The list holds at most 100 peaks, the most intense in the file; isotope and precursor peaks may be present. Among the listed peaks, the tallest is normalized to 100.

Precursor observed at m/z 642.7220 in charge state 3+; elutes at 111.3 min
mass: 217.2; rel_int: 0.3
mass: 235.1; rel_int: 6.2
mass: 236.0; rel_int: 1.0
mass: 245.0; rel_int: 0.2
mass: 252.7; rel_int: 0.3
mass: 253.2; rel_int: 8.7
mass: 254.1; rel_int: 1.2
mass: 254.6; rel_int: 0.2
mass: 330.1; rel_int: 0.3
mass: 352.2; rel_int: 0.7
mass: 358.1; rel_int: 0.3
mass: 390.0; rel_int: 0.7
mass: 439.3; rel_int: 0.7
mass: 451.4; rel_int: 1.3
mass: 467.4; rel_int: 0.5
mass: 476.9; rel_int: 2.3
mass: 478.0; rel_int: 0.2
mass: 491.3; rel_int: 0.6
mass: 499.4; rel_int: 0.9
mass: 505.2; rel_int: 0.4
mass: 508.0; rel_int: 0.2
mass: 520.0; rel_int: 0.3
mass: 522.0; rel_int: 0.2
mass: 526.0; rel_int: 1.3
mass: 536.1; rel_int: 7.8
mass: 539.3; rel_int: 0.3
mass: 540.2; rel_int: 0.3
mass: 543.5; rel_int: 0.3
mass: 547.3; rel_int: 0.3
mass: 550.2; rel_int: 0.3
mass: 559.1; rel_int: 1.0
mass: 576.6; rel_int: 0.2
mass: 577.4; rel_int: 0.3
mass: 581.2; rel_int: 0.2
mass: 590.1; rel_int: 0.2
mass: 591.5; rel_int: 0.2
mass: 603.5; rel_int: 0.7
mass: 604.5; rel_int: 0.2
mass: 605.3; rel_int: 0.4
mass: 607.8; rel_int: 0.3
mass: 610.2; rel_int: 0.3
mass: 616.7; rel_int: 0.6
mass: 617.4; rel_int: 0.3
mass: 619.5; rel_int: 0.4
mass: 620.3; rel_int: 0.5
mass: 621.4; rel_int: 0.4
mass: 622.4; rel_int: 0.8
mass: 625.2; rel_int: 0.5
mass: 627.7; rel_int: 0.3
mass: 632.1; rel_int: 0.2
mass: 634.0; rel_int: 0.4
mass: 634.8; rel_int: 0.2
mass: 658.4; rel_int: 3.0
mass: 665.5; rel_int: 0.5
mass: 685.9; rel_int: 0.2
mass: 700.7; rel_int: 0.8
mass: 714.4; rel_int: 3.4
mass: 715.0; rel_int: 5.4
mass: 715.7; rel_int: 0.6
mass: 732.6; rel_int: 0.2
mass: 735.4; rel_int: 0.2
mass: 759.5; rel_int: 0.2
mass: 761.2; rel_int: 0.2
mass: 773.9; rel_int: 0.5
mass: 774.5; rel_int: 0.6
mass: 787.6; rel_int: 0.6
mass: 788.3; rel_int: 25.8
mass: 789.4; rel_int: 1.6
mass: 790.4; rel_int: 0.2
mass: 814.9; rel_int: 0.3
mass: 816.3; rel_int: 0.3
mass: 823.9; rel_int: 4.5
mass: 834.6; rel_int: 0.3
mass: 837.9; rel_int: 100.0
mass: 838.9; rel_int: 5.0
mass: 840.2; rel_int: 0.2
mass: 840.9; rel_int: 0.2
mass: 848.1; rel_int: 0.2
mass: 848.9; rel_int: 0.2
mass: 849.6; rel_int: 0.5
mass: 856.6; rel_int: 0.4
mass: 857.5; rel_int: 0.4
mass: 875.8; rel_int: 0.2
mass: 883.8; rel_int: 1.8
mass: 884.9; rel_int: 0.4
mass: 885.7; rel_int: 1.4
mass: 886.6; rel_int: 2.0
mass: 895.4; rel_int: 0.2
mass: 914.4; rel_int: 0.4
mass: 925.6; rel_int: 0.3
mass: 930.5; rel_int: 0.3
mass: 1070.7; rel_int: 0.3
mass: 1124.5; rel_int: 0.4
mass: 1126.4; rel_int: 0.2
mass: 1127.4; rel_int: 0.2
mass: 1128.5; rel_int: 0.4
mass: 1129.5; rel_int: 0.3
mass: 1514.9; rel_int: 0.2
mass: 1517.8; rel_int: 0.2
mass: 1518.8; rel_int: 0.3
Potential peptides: {"[TMTpro]-SVFK[TMTpro]PFIFVPH": "very strong, 99%"}
Molecular formula: C84[13C]14H146N16[15N]4O19
Monoisotopic mass: 1925.1424 Da
Precursor mass error: +0.9 ppm
Cleavages seen: 5 of 10
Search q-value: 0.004
From protein: Secernin-3 (Scrn3, Q3TMH2)
Observed mass: 1925.144 Da
Cleavage: one end was not made by the enzyme
Residues whose order the peaks leave open: S1-K4, P5-F6, P10-H11
Fragment annotation: 235.1 is y2-H2O+, 253.2 is y2+, 536.1 is b4++, 658.4 is b6++, 714.4 is b7++, 788.3 is b8++, 837.9 is b9++

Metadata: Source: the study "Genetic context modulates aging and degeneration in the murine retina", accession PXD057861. Source organism: Mus musculus. Sample conditions: material: retina; mixed conditions: nine mouse strains at 4, 12 and 18 months, both sexes, plus pooled carrier channel. The peptides result from digestion with trypsin. Setup: Orbitrap Eclipse, CID. Fragment tolerance: 0.5 m/z.